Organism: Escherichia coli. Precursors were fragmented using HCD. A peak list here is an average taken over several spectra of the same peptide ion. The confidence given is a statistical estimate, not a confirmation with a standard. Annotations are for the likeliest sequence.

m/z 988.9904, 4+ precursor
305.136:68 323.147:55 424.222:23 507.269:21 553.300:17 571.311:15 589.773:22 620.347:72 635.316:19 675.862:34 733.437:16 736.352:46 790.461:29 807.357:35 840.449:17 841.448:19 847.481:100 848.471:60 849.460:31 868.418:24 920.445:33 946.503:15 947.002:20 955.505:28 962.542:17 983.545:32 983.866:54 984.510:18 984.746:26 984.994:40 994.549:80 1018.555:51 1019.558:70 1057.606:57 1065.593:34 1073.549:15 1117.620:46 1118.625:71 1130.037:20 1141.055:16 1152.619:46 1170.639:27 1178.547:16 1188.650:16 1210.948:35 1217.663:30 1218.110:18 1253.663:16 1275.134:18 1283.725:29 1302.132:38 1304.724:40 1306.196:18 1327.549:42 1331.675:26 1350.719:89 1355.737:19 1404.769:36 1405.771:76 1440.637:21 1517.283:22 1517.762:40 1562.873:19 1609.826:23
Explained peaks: 305.136 [b3-H2O]; 323.147 [b3]; 507.269 [y4]; 589.773 [b12++]; 620.347 [y5]; 675.862 [y13++]; 733.437 [y6]; 790.461 [y7]; 807.357 [b8]; 847.481 [y8]; 848.471 [y8 13C]; 849.460 [y8 13C2]; 868.418 [b24+++]; 920.445 [b9]; 984.746 [p-NH3++++]; 984.994 [p-NH3++++ 13C]; 994.549 [y9]; 1065.593 [y10]; 1130.037 [b21++]; 1152.619 [y11]; 1178.547 [b12]; 1210.948 [y34+++]; 1253.663 [y12]; 1275.134 [y23++]; 1302.132 [b24++]; 1331.675 [y24++]; 1350.719 [y13]
First choice: HANPC[+57.0215]GVAIGNSILDAYDRAYKTDPTSAFGGIIAFNR [very likely]
Elemental formula: C174H266N50O54S; Calculated mass: 3951.9326 Da; Explained intensity: 49%; Protein match: Bifunctional purine biosynthesis protein PurH (purH, P15639); Order not fixed by the main ion series: H1-N3, P4-A8, G10-S12, D15-Y21, K22-D24, A34-R37